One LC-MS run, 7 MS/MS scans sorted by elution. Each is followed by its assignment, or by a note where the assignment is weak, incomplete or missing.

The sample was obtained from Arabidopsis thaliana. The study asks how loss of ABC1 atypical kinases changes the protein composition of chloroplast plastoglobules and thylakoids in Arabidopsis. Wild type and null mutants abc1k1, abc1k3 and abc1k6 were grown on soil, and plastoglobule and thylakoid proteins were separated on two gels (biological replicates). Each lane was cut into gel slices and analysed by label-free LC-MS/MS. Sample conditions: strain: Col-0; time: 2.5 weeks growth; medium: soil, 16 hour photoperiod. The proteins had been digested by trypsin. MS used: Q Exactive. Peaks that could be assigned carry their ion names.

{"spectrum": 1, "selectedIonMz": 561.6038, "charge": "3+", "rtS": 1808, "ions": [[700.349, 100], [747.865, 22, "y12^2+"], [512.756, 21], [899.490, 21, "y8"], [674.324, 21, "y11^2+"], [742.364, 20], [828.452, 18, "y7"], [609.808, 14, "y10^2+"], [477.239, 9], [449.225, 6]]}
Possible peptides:
1. TSFEEW[Trp->Kynurenin]AKPGHFSR - 0.40

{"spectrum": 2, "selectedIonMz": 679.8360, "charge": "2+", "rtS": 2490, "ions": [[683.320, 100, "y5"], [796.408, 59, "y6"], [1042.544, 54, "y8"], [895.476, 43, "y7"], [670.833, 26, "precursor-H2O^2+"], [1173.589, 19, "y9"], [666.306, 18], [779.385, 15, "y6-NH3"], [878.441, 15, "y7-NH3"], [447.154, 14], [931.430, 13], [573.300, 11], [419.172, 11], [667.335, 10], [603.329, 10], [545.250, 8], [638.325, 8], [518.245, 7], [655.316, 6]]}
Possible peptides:
1. QGMFVIPFM[Dioxidation]TR - 0.85
Molecular formula: C61H95N15O16S2
Intensity explained: 74%
Backbone bonds with an ion: 5 of 10
Species: Arabidopsis thaliana

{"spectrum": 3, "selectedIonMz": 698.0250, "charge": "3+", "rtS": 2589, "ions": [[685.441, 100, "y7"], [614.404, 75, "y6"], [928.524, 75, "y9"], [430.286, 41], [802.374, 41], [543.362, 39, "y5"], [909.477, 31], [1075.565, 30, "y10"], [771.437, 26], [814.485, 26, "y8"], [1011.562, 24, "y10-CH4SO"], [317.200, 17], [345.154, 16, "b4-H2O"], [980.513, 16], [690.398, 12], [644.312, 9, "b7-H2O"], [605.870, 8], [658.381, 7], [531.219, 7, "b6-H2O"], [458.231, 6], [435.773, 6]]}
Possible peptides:
1. GFTGADLQNLM[Oxidation]NEAAILAAR - 0.90
Molecular formula: C89H146N26O30S
Intensity explained: 65%
Backbone bonds with an ion: 6 of 19
Termini: one end was not made by the enzyme

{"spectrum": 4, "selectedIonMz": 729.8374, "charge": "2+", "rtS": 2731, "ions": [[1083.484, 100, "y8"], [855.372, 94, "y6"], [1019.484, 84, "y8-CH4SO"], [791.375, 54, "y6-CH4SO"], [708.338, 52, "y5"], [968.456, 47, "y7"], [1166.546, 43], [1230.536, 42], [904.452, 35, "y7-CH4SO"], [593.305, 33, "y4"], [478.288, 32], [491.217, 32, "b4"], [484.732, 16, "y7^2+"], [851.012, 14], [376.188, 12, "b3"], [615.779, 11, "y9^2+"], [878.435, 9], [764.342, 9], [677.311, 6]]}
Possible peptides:
1. DLFDIM[Oxidation]DDW[Trp->Kynurenin]LR - 0.85
Molecular formula: C64H95N15O22S
Intensity explained: 79%
Backbone bonds with an ion: 6 of 10
Species: Arabidopsis thaliana

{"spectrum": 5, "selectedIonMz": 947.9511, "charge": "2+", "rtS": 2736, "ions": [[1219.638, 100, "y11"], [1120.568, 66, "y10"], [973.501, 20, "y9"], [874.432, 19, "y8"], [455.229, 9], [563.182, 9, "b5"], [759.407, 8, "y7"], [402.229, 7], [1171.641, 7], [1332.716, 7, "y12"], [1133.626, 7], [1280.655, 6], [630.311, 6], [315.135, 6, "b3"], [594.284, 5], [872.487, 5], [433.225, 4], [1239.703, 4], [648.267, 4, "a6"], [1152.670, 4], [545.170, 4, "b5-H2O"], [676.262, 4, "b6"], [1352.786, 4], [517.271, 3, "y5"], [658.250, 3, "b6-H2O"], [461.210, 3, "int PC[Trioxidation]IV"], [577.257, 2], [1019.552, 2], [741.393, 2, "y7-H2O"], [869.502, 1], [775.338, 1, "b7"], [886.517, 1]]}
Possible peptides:
1. ENAPC[Trioxidation]IVFVDEIDAVGR - 0.85
Molecular formula: C80H127N21O30S
Intensity explained: 77%
Backbone bonds with an ion: 8 of 16

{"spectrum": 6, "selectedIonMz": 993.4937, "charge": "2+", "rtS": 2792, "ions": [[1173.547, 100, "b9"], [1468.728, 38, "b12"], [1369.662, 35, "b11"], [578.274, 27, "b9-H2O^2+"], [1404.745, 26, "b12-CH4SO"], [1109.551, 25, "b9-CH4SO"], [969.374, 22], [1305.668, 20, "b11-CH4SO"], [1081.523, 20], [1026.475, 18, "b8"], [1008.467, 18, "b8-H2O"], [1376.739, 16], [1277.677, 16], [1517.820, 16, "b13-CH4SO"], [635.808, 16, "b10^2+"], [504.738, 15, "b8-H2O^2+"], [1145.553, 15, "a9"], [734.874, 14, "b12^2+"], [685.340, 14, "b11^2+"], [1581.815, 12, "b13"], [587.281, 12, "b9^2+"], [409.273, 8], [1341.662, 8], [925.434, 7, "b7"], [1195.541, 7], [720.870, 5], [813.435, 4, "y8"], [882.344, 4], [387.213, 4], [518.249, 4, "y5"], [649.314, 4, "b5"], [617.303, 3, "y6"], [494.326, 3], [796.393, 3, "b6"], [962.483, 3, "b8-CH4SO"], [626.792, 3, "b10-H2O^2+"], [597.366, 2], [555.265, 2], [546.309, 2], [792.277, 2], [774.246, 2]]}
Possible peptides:
1. RM[Oxidation]PTFFETFPVVLVDGD - 0.90
2. RMP[Oxidation]TFFETFPVVLVDGD - 0.10
Molecular formula: C92H136N20O27S
Intensity explained: 78%
Backbone bonds with an ion: 9 of 16
Species: Arabidopsis thaliana
Termini: one end was not made by the enzyme

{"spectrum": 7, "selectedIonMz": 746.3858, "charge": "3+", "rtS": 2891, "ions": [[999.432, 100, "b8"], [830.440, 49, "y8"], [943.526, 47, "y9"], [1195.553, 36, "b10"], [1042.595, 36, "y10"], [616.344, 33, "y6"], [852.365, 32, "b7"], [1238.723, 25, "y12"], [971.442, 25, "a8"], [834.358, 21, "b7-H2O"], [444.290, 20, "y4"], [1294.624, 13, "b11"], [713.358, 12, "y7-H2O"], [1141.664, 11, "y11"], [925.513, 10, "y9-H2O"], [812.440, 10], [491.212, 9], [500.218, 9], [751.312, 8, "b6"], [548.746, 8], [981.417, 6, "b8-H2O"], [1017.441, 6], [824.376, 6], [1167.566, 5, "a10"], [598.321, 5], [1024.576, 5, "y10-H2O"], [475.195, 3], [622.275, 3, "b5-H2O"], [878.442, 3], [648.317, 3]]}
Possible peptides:
1. M[Oxidation]PTFFE[Dehydrated]TFPVVLVDGDGIVR - 0.35
2. M[Oxidation]PT[Dehydrated]FFETFPVVLVDGDGIVR - 0.35
3. M[Oxidation]PTFFET[Dehydrated]FPVVLVDGDGIVR - 0.10
Species: Arabidopsis thaliana